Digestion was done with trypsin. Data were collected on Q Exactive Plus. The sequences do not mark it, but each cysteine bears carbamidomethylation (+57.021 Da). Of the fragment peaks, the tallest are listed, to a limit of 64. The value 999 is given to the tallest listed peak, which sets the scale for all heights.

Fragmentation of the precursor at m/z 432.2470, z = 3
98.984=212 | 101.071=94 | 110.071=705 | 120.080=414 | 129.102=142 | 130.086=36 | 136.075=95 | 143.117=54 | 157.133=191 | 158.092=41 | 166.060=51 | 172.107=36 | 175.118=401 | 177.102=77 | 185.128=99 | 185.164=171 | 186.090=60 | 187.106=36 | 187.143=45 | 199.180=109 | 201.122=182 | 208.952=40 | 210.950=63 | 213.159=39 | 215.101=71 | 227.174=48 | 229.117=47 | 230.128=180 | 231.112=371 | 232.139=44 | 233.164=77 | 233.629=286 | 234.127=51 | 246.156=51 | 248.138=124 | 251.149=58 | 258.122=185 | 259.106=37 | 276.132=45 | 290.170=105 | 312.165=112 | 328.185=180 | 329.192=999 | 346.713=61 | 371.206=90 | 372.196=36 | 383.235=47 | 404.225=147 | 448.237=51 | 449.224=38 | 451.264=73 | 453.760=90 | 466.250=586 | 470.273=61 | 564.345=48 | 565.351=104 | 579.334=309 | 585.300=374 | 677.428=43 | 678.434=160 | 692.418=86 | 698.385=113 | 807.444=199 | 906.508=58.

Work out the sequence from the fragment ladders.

The precursor ion at m/z 432.2470 carries charge 3+, so its neutral mass is 1293.719 Da.

The y series goes from the C-terminus, and its starting value is water plus a proton (19.018):
y1 175.118: +156.100 = R
y2 232.139: +57.021 = G
y3 329.192: +97.053 = P
y4 466.250: +137.058 = H
y5 579.334: +113.084 = L/I
y6 692.418: +113.084 = L/I
y7 807.444: +115.026 = D
y8 906.508: +99.064 = V
Taking the last y ion from MH+ leaves 388.22 = a gap that this step does not resolve

These steps get as far as (388.22 Da)VDLLHPGR, leaving the gaps open. L = Leu or Ile.

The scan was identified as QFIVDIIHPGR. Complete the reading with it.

388.22 = QFI (calculated 388.211)
Peptide mass: 1293.719 Da (calculated).

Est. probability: 99%
Peak labels: 175.118 y1; 232.139 y2; 329.192 y3; 466.250 y4; 233.629 y4 2+; 579.334 y5; 290.170 y5 2+; 692.418 y6; 346.713 y6 2+; 807.444 y7; 404.225 y7 2+; 906.508 y8; 453.760 y8 2+; 276.132 b2; 158.092 y1-NH3; 312.165 y3-NH3; 448.237 y4-H2O; 449.224 y4-NH3; 258.122 b2-H2O; 259.106 b2-NH3; 371.206 b3-H2O; 470.273 b4-H2O; 585.300 b5-H2O; 698.385 b6-H2O; 101.071 a1; 248.138 a2; 185.164 internal IV-CO; 187.106 internal VD-CO; 199.180 internal II-CO; 201.122 internal DI-CO; 213.159 internal IV; 215.101 internal VD; 227.174 internal II; 229.117 internal DI; 251.149 internal IH; 328.185 internal IVD; 110.071 Imm-H; 120.080 Imm-F